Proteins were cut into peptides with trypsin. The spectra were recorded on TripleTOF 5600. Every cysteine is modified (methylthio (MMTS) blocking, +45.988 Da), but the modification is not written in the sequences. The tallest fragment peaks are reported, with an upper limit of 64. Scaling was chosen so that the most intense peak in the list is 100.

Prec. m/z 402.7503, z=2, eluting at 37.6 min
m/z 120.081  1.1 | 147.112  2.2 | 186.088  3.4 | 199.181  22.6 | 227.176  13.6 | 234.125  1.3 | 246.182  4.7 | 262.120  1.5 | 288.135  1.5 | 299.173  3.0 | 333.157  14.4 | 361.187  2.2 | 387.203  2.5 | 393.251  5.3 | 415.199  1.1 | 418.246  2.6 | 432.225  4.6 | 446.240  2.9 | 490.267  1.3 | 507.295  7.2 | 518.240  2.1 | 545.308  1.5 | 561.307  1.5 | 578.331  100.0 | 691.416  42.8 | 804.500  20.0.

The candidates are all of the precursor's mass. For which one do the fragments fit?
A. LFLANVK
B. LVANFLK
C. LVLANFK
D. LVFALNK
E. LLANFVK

E

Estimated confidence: 99%
Marked peaks: imm F 120.08; y1 147.11; int. AN 186.09; a2 199.18; b2 227.18; int. NF-CO 234.13; y2 246.18; int. NF 262.12; int. LAN 299.17; int. ANF 333.16; int. NFV 361.19; y3 393.25; int. ANFV 432.23; int. LANF 446.24; y4-NH3 490.27; y4 507.30; y5-NH3 561.31; y5 578.33; y6 691.42; p 804.50